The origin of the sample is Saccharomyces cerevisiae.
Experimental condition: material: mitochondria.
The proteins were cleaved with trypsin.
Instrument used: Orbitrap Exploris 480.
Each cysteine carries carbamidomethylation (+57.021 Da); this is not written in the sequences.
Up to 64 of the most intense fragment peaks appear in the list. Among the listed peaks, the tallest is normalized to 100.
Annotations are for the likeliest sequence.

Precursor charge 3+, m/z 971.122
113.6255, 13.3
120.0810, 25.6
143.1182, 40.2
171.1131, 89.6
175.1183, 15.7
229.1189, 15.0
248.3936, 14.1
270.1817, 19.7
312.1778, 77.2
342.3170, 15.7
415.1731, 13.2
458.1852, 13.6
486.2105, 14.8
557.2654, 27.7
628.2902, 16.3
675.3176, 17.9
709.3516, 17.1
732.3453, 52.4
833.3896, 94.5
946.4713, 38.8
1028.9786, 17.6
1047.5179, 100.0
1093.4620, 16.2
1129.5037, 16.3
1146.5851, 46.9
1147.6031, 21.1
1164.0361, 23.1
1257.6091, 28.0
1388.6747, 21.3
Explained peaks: y1 +R at 175.1183; y2 +H at 312.1778; y5 +TFD at 675.3176; y6 +G at 732.3453; y7 +T at 833.3896; y8 +I at 946.4713; y9 +T at 1047.5179; y10 +V at 1146.5851; y12 +NQ at 1388.6747; y21²⁺ at 1164.0361; b2 +VA at 171.1131; b3 +V at 270.1817; y11-NH3 at 1257.6091; b8-H2O at 709.3516; a2 at 143.1182; int. VE at 229.1189; F immonium at 120.0810
Top hit: VAVEDAAAENGFSFDNQVTITGTFDHR, probability 90%
Molecular formula: C126H187N35O45 | Calculated mass: 2910.3420 Da | Source protein: Dihydrolipoyllysine-residue acetyltransferase component of pyruvate dehydrogenase complex, mitochondrial (LAT1, P12695) | Position in protein: 430-456 | Species: Saccharomyces cerevisiae | Observed mass: 2910.344 Da